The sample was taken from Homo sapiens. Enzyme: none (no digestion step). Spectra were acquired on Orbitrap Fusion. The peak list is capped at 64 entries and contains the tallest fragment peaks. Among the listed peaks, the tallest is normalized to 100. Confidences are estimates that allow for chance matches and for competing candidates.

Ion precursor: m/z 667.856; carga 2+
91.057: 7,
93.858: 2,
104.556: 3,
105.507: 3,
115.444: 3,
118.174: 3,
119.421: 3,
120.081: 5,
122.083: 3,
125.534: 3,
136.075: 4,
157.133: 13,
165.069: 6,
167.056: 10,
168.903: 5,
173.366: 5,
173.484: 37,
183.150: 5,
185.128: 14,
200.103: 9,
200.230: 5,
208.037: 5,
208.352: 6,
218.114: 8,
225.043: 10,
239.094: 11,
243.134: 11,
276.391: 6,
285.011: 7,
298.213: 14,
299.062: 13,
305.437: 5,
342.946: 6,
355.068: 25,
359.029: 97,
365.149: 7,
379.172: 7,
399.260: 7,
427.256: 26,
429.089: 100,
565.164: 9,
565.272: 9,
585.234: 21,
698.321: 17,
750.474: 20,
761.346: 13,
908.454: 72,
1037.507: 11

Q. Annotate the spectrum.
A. 218.114 y2 +QA, 365.149 y3 +M[Oxidation], 585.234 y5 +GY, 698.321 y6 +L, 908.454 y8 +PL, 1037.507 y9 +E, 185.128 b2 +AL, 298.213 b3 +L, 427.256 b4 +E, 750.474 b7 +PLL, 200.103 y2-H2O, 157.133 a2, 399.260 a4, 136.075 imm. Y

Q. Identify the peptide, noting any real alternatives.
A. ALLEPLLGYM[Oxidation]QA (prob. 99%)

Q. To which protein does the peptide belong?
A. DCC-interacting protein 13-alpha (APPL1, Q9UKG1), residues 195 to 206.

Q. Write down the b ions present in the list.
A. b2, b3, b4 and b7.

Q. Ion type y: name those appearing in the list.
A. y2, y3, y5, y6, y8 and y9.